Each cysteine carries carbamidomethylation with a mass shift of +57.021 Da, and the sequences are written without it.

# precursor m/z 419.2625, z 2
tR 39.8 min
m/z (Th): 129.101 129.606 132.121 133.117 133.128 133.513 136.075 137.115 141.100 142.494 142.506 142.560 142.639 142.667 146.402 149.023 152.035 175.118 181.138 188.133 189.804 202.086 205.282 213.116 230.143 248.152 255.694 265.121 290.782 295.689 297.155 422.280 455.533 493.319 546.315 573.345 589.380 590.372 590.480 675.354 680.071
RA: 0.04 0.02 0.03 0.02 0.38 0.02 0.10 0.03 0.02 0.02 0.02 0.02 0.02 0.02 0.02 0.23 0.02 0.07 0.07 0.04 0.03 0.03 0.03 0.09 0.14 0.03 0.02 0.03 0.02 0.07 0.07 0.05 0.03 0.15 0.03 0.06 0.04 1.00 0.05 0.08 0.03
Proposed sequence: DK(+4.03)PAQIR(+6.02) 95%
Theoretical neutral mass: 836.5113 Da; Precursor error: -1.1 ppm; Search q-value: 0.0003; Protein: T-complex protein 1 subunit delta (CCT4, P50991); Neutral mass: 836.510 Da
Peak labels: 181.138 y1, 230.143 b2-H2O, 248.152 b2, 295.689 y5 2+, 297.155 internal PAQ, 422.280 y3, 493.319 y4, 573.345 y5-NH3, 590.372 y5

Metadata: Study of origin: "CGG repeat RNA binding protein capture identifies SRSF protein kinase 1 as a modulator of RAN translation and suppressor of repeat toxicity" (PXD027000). Sample organism: Homo sapiens. Conditions of this sample: strain: HEK293T; material: cells; extract: FLAG pull-down of PP7-tagged RNA. Digested with trypsin. Acquisition details: instrument Orbitrap Fusion, fragmentation HCD.